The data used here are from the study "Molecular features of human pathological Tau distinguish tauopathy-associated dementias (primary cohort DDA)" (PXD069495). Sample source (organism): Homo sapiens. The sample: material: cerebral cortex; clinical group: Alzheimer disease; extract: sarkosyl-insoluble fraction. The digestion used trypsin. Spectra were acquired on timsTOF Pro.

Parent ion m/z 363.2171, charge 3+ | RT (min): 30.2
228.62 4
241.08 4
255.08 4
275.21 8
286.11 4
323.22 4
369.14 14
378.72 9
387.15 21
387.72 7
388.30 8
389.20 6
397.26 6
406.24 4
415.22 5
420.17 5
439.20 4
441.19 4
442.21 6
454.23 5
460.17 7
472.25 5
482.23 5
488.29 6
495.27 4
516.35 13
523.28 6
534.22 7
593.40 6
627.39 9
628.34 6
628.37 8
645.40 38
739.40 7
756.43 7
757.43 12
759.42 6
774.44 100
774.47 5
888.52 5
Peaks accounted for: 275.21 -> y2; 378.72 -> y6-H2O++; 387.15 -> int. EEQ; 387.72 -> y6++; 388.30 -> y3; 516.35 -> y4; 627.39 -> y5-H2O; 628.37 -> y5-NH3; 645.40 -> y5; 756.43 -> y6-H2O; 774.44 -> y6
Likeliest peptide: ISLEEQLKK [near certain]
Modified residues: none; Molecular formula: C48H86N12O16; Monoisotopic mass: 1086.6285 Da; Precursor mass error: +0.9 ppm; Organism: Homo sapiens